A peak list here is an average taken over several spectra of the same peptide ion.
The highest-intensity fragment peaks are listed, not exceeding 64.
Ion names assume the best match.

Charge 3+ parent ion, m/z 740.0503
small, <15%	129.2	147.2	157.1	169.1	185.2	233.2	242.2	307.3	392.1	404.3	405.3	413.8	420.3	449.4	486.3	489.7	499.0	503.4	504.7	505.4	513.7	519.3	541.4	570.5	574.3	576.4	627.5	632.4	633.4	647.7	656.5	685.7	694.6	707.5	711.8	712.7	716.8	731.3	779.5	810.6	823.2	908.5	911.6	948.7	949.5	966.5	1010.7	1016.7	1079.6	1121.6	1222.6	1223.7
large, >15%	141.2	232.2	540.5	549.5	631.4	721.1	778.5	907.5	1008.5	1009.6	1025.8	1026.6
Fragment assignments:
y2	232.2
y4	404.3
y5	503.4
y6	574.3
y7	631.4
y8	778.5
y9	907.5
y10	1008.5
y11	1121.6
y12	1222.6
y18^2	948.7
y20^2	1025.8
y21^3	716.8
b2	169.1
b5	420.3
b6	576.4
b8	810.6
b9^2	449.4
b10^2	499.0
b11^2	549.5
b14^2	721.1
b16^2	823.2
y1-H2O	157.1
y5-NH3	486.3
y20-H2O^2	1016.7
b11-H2O	1079.6
b11-H2O^2	540.5
a2	141.2
y7 isotope	632.4
y8 isotope	779.5
y9 isotope	908.5
y10 isotope	1009.6
y12 isotope	1223.7
Putative IDs:
- APPGPRPHSVTITEFGAVGDGR | near certain, 99%
Formula: C97H152N30O30; Intensity explained: 70%

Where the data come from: Sample organism: Zea mays. The data were collected using HCD fragmentation. Fragment masses are of low resolution, good to about 0.5 m/z.